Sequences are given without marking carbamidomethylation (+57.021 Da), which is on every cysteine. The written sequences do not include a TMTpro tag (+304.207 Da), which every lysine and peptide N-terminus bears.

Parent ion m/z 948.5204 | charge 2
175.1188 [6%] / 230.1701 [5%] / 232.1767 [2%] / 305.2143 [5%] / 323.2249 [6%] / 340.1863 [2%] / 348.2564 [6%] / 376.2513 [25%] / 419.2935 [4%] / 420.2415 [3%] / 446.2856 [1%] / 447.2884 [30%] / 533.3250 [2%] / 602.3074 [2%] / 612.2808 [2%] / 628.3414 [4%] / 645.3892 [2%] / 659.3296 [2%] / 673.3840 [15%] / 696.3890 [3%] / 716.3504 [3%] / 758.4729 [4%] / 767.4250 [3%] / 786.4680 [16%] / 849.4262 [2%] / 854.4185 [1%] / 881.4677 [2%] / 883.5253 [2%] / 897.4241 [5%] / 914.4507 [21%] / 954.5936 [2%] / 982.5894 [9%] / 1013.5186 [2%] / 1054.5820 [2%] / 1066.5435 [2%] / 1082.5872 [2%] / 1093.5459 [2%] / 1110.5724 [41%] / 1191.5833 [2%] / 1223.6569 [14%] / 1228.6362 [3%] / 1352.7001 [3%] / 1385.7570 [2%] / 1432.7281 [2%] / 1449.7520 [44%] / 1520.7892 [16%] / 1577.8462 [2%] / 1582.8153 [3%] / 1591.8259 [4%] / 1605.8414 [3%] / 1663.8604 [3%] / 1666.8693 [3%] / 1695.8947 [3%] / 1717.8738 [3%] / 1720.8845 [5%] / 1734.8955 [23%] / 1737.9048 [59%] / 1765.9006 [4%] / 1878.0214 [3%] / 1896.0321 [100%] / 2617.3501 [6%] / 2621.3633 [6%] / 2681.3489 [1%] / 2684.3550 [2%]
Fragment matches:
y1 175.1188
cleaved tag 305.2143
PEL internal 340.1863
a1 348.2564
b1 376.2513
a2 419.2935
b2 447.2884
y6 602.3074
a4 645.3892
y7 659.3296
b4 673.3840
y8 716.3504
a5 758.4729
b5 786.4680
b6 883.5253
y10-NH3 897.4241
y10 914.4507
a7 954.5936
b7 982.5894
y11 1013.5186
y12-NH3 1093.5459
y12 1110.5724
y13 1223.6569
y14 1352.7001
y15-NH3 1432.7281
y15 1449.7520
y16 1520.7892
prec 1896.0321
First choice: AAPELPVPTGGPMAGAR - 99%
Monoisotopic mass: 1895.0260 Da
Precursor mass error: +0.2 ppm
Intensity explained: 68%
Backbone bonds with an ion: 11 of 16
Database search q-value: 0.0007
Source protein: V-type proton ATPase subunit B, brain isoform (Atp6v1b2, P62815)
Taxon: Rattus norvegicus
Precursor neutral mass: 1895.026 Da
Cleavage: one end was not made by the enzyme
Stretches of unproven order: P8-T9, P12-A16

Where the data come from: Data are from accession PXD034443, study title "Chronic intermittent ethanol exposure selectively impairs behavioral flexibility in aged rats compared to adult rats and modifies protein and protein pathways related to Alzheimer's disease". Origin (species): Rattus norvegicus. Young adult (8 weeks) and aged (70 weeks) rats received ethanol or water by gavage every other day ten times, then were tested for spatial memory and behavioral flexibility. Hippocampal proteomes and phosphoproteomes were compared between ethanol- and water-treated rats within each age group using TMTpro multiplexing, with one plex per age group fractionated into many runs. Recorded for this sample: material: hippocampus; time: aged (70 weeks old at start); tmt mix: ethanol gavage and water gavage rats; fraction: 2. Cleaved with trypsin. Acquisition instrument: Q Exactive HF.